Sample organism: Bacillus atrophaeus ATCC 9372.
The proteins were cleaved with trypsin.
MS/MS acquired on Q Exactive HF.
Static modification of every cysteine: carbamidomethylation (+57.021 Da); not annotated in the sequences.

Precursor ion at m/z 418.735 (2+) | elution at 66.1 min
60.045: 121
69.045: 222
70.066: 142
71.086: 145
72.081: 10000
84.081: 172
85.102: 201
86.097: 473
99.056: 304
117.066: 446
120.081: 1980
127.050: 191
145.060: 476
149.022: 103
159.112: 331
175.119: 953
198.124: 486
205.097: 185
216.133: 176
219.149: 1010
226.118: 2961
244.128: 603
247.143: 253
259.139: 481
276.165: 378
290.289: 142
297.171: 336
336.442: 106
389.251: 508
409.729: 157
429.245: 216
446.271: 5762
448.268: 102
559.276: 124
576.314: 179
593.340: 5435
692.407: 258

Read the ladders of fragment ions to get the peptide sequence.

The neutral mass of the precursor (m/z 418.735, 2+) is 835.455 Da.

y series, read from the C-terminus, starting from water plus a proton (19.018):
y1 175.119: +156.101 = R
y2 276.165: +101.046 = T
y3 389.251: +113.086 = L/I
y4 446.271: +57.020 = G
y5 593.340: +147.069 = F
y6 692.407: +99.067 = V
Remaining mass between the last y ion and MH+: 144.06 = a gap that could be G + S

b ions read from the N-terminal end; the starting point is a proton (1.007):
b2 145.060: +144.053 = a gap that could be G + S
b3 244.128: +99.068 = V

So far the sequence reads <144.053>VFGLTR, with masses in place of the unread parts. L is written for L/I.

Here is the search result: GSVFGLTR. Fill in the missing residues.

144.053 = GS (calculated 144.053)
Calculated mass 835.455 Da; observed 835.455 Da.

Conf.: very strong, 99%
Assigned peaks: 60.045 -> imm(S) | 72.081 -> imm(V) | 86.097 -> imm(L/I) | 117.066 -> a(2) | 120.081 -> imm(F) | 127.050 -> b(2)-H2O | 145.060 -> b(2) | 175.119 -> y(1) | 205.097 -> internal FG | 216.133 -> a(3) | 219.149 -> internal VF-CO | 226.118 -> b(3)-H2O | 244.128 -> b(3) | 247.143 -> internal VF | 259.139 -> y(2)-NH3 | 276.165 -> y(2) | 297.171 -> y(5) 2+ | 389.251 -> y(3) | 409.729 -> parent-H2O 2+ | 429.245 -> y(4)-NH3 | 446.271 -> y(4) | 576.314 -> y(5)-NH3 | 593.340 -> y(5) | 692.407 -> y(6)